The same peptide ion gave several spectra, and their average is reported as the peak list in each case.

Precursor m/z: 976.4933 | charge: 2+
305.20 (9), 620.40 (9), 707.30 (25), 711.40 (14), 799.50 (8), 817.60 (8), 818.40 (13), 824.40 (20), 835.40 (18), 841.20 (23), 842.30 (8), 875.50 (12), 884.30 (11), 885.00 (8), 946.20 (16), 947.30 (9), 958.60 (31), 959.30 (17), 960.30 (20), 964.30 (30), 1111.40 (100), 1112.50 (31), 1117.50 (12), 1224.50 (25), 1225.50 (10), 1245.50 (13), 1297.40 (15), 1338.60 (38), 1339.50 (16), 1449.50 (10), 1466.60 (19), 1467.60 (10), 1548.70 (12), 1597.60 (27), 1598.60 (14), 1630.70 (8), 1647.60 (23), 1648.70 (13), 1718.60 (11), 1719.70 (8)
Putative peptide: LAGIMQNIFEQSTDVASK
ID confidence: confident, 99%
Competing matches: -
Mods: none; Formula: C84H138N22O29S; Theoretical neutral mass: 1950.9721 Da; Stretches of unproven order: L1-A2, G3-I4, T13-D14, S17-K18
Peak annotations:
305.20  y3
620.40  y6
707.30  y7
799.50  y14^2
824.40  b8-17
835.40  y8
875.50  y16-18^2
884.30  y16^2
964.30  y9
1111.40  y10
1112.50  y10 isotope
1117.50  b10
1224.50  y11
1225.50  y11 isotope
1245.50  b11
1338.60  y12
1339.50  y12 isotope
1449.50  y13-17
1466.60  y13
1467.60  y13 isotope
1548.70  b14
1597.60  y14
1598.60  y14 isotope
1630.70  b15-17
1647.60  b15
1648.70  b15 isotope
1718.60  b16
1719.70  b16 isotope

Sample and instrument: Sample from Schizosaccharomyces pombe. Note that fragmentation was by CID. Fragments were measured at unit resolution, so match them within 0.5 m/z.